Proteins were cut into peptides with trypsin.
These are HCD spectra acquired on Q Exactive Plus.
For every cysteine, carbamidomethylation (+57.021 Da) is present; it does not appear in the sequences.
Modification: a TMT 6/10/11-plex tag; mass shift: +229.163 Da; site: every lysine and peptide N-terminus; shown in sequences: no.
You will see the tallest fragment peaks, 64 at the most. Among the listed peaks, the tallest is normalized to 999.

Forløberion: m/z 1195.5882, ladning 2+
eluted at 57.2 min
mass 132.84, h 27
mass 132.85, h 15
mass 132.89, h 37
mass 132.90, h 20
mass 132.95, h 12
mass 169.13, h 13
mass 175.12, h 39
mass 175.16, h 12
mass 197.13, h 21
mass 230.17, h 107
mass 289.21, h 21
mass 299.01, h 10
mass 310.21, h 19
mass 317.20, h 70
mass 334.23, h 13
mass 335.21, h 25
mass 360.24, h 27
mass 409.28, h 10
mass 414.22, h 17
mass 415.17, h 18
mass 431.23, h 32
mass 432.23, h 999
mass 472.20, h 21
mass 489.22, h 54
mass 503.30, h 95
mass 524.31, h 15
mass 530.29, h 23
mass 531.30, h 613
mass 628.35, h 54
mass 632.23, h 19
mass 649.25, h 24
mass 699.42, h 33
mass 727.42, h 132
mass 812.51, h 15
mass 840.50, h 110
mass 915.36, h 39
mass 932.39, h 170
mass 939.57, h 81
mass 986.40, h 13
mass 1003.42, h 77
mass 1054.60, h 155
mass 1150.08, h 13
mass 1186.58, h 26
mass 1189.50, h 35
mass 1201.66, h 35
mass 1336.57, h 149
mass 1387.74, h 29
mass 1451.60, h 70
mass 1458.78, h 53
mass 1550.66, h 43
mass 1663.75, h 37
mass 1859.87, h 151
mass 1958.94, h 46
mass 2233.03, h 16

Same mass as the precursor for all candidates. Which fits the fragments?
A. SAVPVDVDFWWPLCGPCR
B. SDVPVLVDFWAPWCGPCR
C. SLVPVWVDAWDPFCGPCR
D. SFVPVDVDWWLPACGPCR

B; SDVPVLVDFWAPWCGPCR. Number of matched b and y ions: 5 for A, 22 for B, 5 for C and 5 for D.

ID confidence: high
Explained peaks: 175.12 (y1+) | 489.22 (y4+) | 649.25 (y5+) | 932.39 (y7+) | 1003.42 (y8+) | 1189.50 (y9+) | 1336.57 (y10+) | 1451.60 (y11+) | 1550.66 (y12+) | 1663.75 (y13+) | 1859.87 (y15+) | 317.20 (b1+) | 432.23 (b2+) | 531.30 (b3+) | 628.35 (b4+) | 727.42 (b5+) | 840.50 (b6+) | 939.57 (b7+) | 1054.60 (b8+) | 1201.66 (b9+) | 1387.74 (b10+) | 1458.78 (b11+) | 415.17 (y3-NH3+) | 472.20 (y4-NH3+) | 632.23 (y5-NH3+) | 915.36 (y7-NH3+) | 986.40 (y8-NH3+) | 414.22 (b2-H2O+) | 289.21 (a1+) | 503.30 (a3+) | 699.42 (a5+) | 812.51 (a6+) | 1186.58 (parent-H2O++) | 169.13 (VP-CO internal) | 197.13 (VP internal) | 310.21 (PVL internal) | 409.28 (VPVL internal) | 524.31 (PVLVD internal) | 230.17 (whole tag)